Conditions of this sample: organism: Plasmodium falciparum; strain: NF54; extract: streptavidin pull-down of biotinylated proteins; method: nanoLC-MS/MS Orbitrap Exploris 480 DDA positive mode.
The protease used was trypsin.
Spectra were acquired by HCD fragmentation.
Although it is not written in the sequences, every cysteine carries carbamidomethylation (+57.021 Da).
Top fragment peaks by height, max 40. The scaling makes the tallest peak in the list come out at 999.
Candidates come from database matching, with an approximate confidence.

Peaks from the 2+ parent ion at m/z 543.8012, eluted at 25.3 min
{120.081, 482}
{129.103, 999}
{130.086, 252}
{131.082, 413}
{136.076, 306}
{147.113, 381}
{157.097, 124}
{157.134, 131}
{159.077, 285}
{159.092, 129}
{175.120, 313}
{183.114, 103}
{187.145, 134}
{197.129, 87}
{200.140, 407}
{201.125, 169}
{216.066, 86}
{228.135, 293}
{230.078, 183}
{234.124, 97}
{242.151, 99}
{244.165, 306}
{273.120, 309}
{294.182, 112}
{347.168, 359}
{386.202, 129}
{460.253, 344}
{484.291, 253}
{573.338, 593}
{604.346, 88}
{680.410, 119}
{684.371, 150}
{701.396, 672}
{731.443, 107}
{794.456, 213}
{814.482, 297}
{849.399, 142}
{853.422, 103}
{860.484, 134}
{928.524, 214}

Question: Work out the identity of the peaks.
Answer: 131.082 a(2), 159.077 b(2), 175.120 y(1), 200.140 internal NL-CO, 228.135 internal NL, 242.151 internal LQ, 273.120 b(3), 347.168 y(3), 386.202 b(4), 460.253 y(4), 573.338 y(5), 684.371 y(6)-NH3, 701.396 y(6), 814.482 y(7), 928.524 y(8)

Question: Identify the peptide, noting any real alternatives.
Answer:
#1 SANLQLIGDR (prob. 99%)

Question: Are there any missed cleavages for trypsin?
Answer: The peptide contains none.

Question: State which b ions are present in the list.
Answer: b2, b3 and b4.

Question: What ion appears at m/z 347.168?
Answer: The annotation at m/z 347.168 is y(3), which stands for the last 3 residues (GDR), charge 1+.